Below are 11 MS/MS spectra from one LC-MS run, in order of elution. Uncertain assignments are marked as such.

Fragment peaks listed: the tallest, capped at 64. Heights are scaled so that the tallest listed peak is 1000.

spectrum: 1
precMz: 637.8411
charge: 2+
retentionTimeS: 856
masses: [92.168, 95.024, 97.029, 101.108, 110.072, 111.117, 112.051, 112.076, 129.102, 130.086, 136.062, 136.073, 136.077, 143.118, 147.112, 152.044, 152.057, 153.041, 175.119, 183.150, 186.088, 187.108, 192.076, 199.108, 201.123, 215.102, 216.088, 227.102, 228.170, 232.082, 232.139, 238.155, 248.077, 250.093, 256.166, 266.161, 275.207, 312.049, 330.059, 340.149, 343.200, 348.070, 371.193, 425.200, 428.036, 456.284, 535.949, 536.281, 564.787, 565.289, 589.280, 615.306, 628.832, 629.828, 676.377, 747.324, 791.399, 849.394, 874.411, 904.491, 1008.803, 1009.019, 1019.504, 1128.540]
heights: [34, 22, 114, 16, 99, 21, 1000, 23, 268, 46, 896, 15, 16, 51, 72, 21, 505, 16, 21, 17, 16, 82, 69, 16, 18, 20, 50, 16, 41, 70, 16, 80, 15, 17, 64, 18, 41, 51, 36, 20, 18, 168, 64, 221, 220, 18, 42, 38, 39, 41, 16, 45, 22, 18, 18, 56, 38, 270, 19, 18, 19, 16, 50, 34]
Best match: K(fo)VDIDYTHKK
Est. probability: 35%
Lower-ranked matches: (fo)-KVDIDYTHKK, 5%
Positional isomers that this scan does not fully resolve.
Neutral mass: 1273.668 Da
Annotation for the leading candidate: 147.112 y1, 275.207 y2, 676.377 y5, 791.399 y6, 904.491 y7, 1019.504 y8, 256.166 b2, 371.193 b3, 564.787 b9^2+, 130.086 y1-NH3, 238.155 b2-H2O, 129.102 a1, 228.170 a2, 343.200 a3, 628.832 precursor-H2O^2+, 101.108 K immonium, 110.072 H immonium, 136.077 Y immonium, 565.289 b9^2+ isotope

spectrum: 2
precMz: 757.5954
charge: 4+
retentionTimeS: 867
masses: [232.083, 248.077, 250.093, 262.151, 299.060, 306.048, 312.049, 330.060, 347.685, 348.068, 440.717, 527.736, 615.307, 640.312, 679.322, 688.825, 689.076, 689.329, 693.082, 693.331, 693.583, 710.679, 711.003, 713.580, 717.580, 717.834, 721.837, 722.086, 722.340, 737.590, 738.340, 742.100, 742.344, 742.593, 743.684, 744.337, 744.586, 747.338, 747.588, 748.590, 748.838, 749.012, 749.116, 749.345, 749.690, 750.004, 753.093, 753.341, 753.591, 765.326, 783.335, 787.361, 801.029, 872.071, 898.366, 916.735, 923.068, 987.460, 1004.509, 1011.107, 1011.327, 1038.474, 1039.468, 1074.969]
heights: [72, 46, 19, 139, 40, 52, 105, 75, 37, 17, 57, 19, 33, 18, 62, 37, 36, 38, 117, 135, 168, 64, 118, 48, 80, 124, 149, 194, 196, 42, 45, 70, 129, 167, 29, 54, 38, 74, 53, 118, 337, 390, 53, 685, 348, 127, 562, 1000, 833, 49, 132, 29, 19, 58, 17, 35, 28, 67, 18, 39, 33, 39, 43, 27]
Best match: (fo)-DDRPRDDRPAAEGEQPQGEGEFRESR
Est. probability: 35%
Neutral mass: 3026.352 Da
Annotation: 262.151 y2, 347.685 y5^2+, 440.717 y7^2+, 987.460 y18^2+, 749.012 y20^3+, 787.361 y21^3+, 693.082 y24^4+, 721.837 y25^4+, 783.335 b6, 898.366 b7, 527.736 b8^2+, 765.326 b6-H2O, 753.093 precursor-H2O^4+, 753.341 precursor-NH3^4+, 640.312 int. PRDDR, 693.331 y24^4+ isotope, 693.583 y24^4+ 2nd isotope, 722.086 y25^4+ isotope, 722.340 y25^4+ 2nd isotope, 749.345 y20^3+ isotope, 753.591 precursor-NH3^4+ isotope

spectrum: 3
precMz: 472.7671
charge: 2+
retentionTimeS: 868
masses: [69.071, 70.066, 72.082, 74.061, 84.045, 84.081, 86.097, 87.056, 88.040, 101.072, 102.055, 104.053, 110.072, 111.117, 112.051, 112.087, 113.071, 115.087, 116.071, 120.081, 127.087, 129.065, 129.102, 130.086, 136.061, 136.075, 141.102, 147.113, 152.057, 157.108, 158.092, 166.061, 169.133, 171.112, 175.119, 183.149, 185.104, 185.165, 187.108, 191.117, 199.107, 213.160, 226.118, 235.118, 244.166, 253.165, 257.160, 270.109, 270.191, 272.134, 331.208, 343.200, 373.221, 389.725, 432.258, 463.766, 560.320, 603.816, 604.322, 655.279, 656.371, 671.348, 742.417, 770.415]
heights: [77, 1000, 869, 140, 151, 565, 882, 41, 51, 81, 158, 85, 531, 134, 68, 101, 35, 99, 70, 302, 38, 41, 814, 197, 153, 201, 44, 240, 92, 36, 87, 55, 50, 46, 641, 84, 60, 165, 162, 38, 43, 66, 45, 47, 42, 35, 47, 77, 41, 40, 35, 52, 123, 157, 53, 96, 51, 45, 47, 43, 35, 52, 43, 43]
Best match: (fo)-RSIQSAVR
Est. probability: 55%
Neutral mass: 943.520 Da
Annotation: 175.119 y1, 432.258 y4, 560.320 y5, 185.104 b1, 272.134 b2, 671.348 b6, 770.415 b7, 158.092 y1-NH3, 257.160 y2-NH3, 656.371 y6-NH3, 742.417 y7-H2O, 157.108 a1, 463.766 precursor-H2O^2+, 72.082 V immonium, 84.045 Q-NH3 immonium, 86.097 L/I immonium, 101.072 Q immonium, 112.087 R-NH3 immonium

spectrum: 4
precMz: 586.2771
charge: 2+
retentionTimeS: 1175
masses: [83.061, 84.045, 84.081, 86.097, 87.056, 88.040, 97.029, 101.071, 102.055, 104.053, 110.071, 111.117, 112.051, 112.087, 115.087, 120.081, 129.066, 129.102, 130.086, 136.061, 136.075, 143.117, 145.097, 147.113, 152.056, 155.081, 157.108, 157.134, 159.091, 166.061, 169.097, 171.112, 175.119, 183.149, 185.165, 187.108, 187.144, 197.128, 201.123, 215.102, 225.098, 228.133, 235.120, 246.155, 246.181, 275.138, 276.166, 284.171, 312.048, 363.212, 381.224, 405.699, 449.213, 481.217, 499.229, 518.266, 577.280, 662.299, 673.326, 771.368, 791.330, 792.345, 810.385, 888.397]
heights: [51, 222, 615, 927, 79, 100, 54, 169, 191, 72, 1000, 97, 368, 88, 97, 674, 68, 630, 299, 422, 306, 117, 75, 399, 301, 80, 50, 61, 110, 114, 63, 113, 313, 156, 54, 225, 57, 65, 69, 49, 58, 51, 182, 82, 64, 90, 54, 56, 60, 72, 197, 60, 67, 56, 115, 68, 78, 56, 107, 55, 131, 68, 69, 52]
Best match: (fo)-VFSHYEPHK
Est. probability: 85%
Calculated monoisotopic mass: 1170.5458 Da
Protein: Large ribosomal subunit assembly factor BipA (bipA, A0A0H3C6J8)
Neutral mass: 1170.540 Da
Residues the ladder does not order: V1-F2
Annotation: 147.113 y1, 284.171 y2, 381.224 y3, 673.326 y5, 810.385 y6, 405.699 y6^2+, 449.213 y7^2+, 275.138 b2, 499.229 b4, 662.299 b5, 791.330 b6, 888.397 b7, 129.102 y1-H2O, 130.086 y1-NH3, 363.212 y3-H2O, 481.217 b4-H2O, 577.280 precursor-H2O^2+, 84.045 E-H2O immonium, 84.081 K-NH3 immonium, 102.055 E immonium, 110.071 H immonium, 120.081 F immonium, 136.075 Y immonium

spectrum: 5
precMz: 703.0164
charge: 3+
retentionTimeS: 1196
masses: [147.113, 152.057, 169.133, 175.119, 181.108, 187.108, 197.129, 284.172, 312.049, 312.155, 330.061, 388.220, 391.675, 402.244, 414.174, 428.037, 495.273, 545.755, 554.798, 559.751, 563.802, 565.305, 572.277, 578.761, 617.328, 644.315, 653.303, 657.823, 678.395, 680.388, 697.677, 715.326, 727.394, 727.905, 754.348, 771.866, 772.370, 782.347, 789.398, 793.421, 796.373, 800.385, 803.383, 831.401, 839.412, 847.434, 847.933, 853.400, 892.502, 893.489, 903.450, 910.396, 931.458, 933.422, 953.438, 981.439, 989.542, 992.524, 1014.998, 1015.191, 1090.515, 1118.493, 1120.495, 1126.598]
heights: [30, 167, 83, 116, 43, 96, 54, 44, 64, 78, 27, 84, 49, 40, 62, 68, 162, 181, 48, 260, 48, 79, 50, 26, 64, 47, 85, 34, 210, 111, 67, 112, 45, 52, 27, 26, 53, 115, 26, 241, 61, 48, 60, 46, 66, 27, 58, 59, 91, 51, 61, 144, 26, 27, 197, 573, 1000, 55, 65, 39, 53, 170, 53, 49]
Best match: (fo)-NDRPAAEQAHPVDLYVGAR
Est. probability: 80%
Neutral mass: 2106.027 Da
Annotation: 175.119 y1, 402.244 y4, 565.305 y5, 678.395 y6, 793.421 y7, 892.502 y8, 989.542 y9, 495.273 y9^2+, 1126.598 y10, 563.802 y10^2+, 847.434 y16^2+, 617.328 y17^3+, 414.174 b3, 653.303 b6, 782.347 b7, 391.675 b7^2+, 910.396 b8, 981.439 b9, 1118.493 b10, 559.751 b10^2+, 657.823 b12^2+, 715.326 b13^2+, 771.866 b14^2+, 853.400 b15^2+, 931.458 b17^2+, 554.798 y10-H2O^2+, 754.348 a7, 953.438 a9, 169.133 int. PV-CO, 197.129 int. PV, 312.155 int. PVD

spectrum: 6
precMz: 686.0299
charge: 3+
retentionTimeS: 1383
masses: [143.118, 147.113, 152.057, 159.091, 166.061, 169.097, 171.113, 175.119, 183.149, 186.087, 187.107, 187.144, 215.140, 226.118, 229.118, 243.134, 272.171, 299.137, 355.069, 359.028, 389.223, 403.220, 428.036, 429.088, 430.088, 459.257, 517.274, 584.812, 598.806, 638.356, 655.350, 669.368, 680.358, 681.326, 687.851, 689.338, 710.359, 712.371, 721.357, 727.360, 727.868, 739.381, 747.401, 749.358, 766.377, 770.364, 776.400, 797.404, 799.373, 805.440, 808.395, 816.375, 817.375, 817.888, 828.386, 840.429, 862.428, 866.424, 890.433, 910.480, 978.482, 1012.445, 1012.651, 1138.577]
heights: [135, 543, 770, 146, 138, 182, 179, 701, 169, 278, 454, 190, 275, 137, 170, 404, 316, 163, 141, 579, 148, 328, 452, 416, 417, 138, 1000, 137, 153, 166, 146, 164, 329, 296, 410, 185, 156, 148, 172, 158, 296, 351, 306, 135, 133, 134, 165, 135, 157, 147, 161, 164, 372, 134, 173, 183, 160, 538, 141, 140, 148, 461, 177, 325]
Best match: (fo)-LATRPTHLDYLNQSTGLK
Est. probability: 35%
Neutral mass: 2055.068 Da
Annotation: 147.113 y1, 747.401 y7, 1138.577 y10, 805.440 b7, 403.220 b7^2+, 517.274 b9^2+, 598.806 b10^2+, 655.350 b11^2+, 712.371 b12^2+, 776.400 b13^2+, 890.433 b16-NH3^2+, 680.358 precursor-NH3^3+

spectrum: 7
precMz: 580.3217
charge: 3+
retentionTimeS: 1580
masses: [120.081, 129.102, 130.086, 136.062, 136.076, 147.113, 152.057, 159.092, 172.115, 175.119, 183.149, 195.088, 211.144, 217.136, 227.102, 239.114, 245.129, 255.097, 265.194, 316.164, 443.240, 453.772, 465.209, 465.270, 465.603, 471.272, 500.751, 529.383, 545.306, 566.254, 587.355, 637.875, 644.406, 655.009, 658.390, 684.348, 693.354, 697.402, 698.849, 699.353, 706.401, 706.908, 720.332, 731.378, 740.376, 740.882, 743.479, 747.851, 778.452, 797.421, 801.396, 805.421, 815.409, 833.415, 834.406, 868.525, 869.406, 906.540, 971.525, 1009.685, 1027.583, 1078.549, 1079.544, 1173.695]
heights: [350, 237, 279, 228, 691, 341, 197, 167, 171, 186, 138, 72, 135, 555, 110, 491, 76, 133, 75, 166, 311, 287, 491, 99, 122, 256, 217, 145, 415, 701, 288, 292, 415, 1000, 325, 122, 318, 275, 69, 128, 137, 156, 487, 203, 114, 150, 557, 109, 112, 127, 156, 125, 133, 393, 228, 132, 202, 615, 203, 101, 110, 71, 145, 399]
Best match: (fo)-DAIHTPGIYVDRLIK
Est. probability: 75%
Neutral mass: 1737.943 Da
Annotation: 147.113 y1, 529.383 y4, 265.194 y4^2+, 644.406 y5, 743.479 y6, 906.540 y7, 453.772 y7^2+, 1173.695 y10, 587.355 y10^2+, 637.875 y11^2+, 706.401 y12^2+, 471.272 y12^3+, 465.209 b4, 566.254 b5, 720.332 b7, 833.415 b8, 740.376 b13^2+, 129.102 y1-H2O, 130.086 y1-NH3, 697.402 y12-H2O^2+, 815.409 b8-H2O, 731.378 b13-H2O^2+, 805.421 a8, 239.114 int. HT, 136.076 Y immonium, 706.908 y12^2+ isotope, 740.882 b13^2+ isotope

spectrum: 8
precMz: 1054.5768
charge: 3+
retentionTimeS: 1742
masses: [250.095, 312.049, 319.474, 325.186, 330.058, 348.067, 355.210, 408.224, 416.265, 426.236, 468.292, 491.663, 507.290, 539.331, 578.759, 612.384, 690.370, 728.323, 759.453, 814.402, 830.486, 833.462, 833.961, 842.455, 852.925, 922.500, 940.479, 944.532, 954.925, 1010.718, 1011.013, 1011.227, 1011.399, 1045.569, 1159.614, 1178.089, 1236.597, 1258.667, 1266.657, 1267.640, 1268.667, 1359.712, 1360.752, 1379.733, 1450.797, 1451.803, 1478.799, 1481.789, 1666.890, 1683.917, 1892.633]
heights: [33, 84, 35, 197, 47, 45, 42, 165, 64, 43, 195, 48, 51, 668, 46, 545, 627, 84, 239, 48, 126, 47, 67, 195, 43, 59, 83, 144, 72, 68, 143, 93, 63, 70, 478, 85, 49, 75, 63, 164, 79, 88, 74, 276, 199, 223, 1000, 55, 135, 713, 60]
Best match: (fo)-RAVLAPGTQTENLVPVQTVNTNAFPVAGIR
Est. probability: 70%
Neutral mass: 3160.709 Da
Annotation: 416.265 y4, 612.384 y6, 759.453 y7, 830.486 y8, 944.532 y9, 1045.569 y10, 1159.614 y11, 1258.667 y12, 1359.712 y13, 1683.917 y16, 842.455 y16^2+, 355.210 b3, 468.292 b4, 539.331 b5, 922.500 b9, 1266.657 b12, 1379.733 b13, 690.370 b13^2+, 1478.799 b14, 1666.890 y16-NH3, 833.462 y16-H2O^2+, 833.961 y16-NH3^2+, 1450.797 a14, 325.186 int. PVQ, 426.236 int. PVQT, 1451.803 a14 isotope

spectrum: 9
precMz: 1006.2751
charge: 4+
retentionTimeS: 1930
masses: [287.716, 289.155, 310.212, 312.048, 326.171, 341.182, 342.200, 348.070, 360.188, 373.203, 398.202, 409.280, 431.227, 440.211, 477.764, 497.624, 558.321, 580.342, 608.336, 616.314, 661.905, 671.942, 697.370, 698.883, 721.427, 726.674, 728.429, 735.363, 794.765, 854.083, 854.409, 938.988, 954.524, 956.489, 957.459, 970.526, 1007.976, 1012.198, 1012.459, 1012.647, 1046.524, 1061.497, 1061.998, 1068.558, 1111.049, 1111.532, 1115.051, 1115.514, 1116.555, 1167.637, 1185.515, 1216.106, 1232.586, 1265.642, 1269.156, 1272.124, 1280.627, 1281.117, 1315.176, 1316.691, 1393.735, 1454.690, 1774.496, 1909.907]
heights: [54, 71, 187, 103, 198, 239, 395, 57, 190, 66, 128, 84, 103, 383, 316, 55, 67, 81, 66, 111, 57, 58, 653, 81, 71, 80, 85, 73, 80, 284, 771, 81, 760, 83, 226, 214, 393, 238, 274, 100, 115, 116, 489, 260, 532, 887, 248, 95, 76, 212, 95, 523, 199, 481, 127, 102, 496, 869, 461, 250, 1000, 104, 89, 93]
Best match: (fo)-IGAAGPIVIDNSSHFRMDPDVPLVVPEVNPEAVNSLPK
Est. probability: 15%
Lower-ranked matches: (fo)-IGAAGPIVIDNSSHFRMDPDVPLVVPEVNPEAVNSIPK, 15%
I/L variants: identical fragment masses.
Neutral mass: 4021.071 Da
Annotation for the leading candidate: 558.321 y5, 728.429 y7, 954.524 y9, 477.764 y9^2+, 1068.558 y10, 1167.637 y11, 1393.735 y13, 697.370 y13^2+, 938.988 y35^4+, 341.182 b4, 398.202 b5, 608.336 b7, 1909.907 b18, 1061.497 b20^2+, 1111.049 b21^2+, 1216.106 b23^2+, 1265.642 b24^2+, 1315.176 b25^2+, 580.342 a7, 310.212 int. PIV, 326.171 int. VPE, 409.280 int. VPLV, 440.211 int. PEVN

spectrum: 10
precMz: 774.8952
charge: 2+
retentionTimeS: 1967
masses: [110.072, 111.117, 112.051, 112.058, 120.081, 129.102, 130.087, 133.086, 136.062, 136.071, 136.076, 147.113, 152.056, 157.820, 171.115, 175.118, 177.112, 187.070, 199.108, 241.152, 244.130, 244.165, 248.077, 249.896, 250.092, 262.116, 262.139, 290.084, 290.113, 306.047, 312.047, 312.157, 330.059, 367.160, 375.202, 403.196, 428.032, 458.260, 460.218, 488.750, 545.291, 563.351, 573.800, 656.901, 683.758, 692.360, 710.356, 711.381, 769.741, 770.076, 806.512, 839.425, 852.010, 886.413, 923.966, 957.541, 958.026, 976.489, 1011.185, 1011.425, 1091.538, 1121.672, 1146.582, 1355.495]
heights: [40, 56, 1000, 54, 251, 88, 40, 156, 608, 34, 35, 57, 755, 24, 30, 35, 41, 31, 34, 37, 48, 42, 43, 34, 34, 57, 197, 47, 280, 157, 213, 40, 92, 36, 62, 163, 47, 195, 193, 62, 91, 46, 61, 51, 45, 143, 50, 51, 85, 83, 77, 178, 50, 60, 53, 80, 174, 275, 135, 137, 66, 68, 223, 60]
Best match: (fo)-NFIGIHFFSPVDK
Est. probability: 90%
Calculated monoisotopic mass: 1547.7773 Da
Protein: Multifunctional fatty acid oxidation complex subunit alpha FadJ (CCNA_00074, A0A0H3C4F3)
Neutral mass: 1547.776 Da
Residues the ladder does not order: N1-F2, P10-V11
Annotation: 147.113 y1, 262.139 y2, 458.260 y4, 545.291 y5, 692.360 y6, 839.425 y7, 976.489 y8, 488.750 y8^2+, 1146.582 y10, 573.800 y10^2+, 290.113 b2, 403.196 b3, 460.218 b4, 710.356 b6, 1091.538 b9, 129.102 y1-H2O, 130.087 y1-NH3, 244.130 y2-H2O, 262.116 a2, 375.202 a3, 312.157 int. PVD, 110.072 H immonium, 120.081 F immonium

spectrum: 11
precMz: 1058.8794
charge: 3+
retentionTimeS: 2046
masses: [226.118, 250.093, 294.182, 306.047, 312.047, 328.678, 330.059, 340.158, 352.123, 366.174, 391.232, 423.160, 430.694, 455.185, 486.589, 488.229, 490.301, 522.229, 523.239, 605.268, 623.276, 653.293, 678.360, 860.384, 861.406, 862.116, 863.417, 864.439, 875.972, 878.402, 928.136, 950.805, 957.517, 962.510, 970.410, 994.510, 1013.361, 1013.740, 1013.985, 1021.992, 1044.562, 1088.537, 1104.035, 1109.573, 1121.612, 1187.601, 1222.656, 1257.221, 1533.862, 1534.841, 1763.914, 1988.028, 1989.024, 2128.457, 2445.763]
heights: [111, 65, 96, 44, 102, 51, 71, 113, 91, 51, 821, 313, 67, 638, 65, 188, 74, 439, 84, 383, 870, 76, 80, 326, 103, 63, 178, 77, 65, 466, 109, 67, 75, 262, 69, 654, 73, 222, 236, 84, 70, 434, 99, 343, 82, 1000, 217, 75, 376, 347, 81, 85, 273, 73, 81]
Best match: (fo)-ADHAVTPSAPLVPQNDPTLLFVNAGMVPFK
Est. probability: 90%
Calculated monoisotopic mass: 3173.6220 Da
Protein: Alanine--tRNA ligase (alaS, Q9A5C1)
Neutral mass: 3173.616 Da
Residues the ladder does not order: A1-H3, P7-A9, P13-D16, P17-L19, V22-A24, G25-M26, F29-K30
Annotation: 294.182 y2, 391.232 y3, 490.301 y4, 678.360 y6, 962.510 y9, 1109.573 y10, 1222.656 y11, 1533.862 y14, 1988.028 y18, 994.510 y18^2+, 352.123 b3, 423.160 b4, 522.229 b5, 623.276 b6, 878.402 b9, 488.229 b10^2+, 1088.537 b11, 1187.601 b12, 605.268 b6-H2O, 860.384 b9-H2O, 430.694 b9-H2O^2+, 861.406 b17-NH3^2+, 226.118 int. PQ, 340.158 int. PQN, 455.185 int. PQND

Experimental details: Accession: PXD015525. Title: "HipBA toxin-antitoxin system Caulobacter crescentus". The material is from Caulobacter vibrioides NA1000. The study examines three hipBA toxin-antitoxin modules in Caulobacter crescentus and their role in antibiotic persistence and phosphorylation of aminoacyl-tRNA synthetases. These runs are an initial phosphoproteome of unstressed wild-type NA1000 in exponential growth, analysed as strong cation exchange fractions enriched for phosphopeptides. Conditions of this sample: strain: NA1000; material: cells; genotype: wild type; time: exponential phase; medium: PYE; extract: SCX fraction, IMAC phosphopeptide enrichment. Proteins were digested with trypsin. Spectra from Q Exactive, fragmentation method HCD.